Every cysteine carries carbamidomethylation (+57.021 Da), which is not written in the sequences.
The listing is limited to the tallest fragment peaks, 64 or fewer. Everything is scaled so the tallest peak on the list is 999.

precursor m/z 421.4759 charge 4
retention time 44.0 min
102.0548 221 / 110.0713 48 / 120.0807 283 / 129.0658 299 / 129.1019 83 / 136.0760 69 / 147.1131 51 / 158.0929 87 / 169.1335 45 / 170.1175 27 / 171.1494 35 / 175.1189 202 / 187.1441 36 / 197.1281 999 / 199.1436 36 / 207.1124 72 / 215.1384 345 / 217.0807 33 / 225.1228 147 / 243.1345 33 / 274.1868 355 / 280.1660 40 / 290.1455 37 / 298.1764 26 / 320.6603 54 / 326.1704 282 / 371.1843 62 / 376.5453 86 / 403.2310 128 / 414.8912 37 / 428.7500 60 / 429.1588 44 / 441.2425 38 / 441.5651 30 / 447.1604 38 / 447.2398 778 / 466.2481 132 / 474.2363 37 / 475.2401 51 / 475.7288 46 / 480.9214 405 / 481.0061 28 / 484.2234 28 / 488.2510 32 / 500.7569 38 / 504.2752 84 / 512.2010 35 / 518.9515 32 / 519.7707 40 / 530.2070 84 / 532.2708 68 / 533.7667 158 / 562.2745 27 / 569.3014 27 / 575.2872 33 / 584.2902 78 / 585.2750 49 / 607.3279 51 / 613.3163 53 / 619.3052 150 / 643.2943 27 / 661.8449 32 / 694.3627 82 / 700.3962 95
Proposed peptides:
#1 EITPDRDRPVTEVR	firm
Modifications: none | Molecular formula: C70H119N23O25 | Intensity explained: 65% | Bond coverage: 10 of 13 | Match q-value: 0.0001 | Precursor neutral mass: 1681.874 Da | Order not shown by the fragments: E1-I2, R6-D7, P9-V10
Assigned peaks: 102.05: a(1); 158.09: y(1)-NH3; 169.13: int. PV-CO; 175.12: y(1); 197.13: int. PV; 215.14: a(2); 225.12: b(2)-H2O; 243.13: b(2); 274.19: y(2); 280.17: int. PVT-H2O; 298.18: int. PVT; 326.17: b(3)-H2O; 376.55: y(9)+++; 403.23: y(3); 414.89: y(10)+++; 428.75: y(7)++; 441.24: b(4); 447.24: y(11)+++; 480.92: y(12)+++; 504.28: y(4); 532.27: b(9)-NH3++; 613.32: y(10)-NH3++; 661.84: y(11)-NH3++; 694.36: b(6)-H2O; 700.40: y(6)

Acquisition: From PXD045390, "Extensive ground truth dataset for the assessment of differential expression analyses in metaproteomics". The protease here was trypsin. Recorded with HCD fragmentation (instrument: Orbitrap Exploris 480).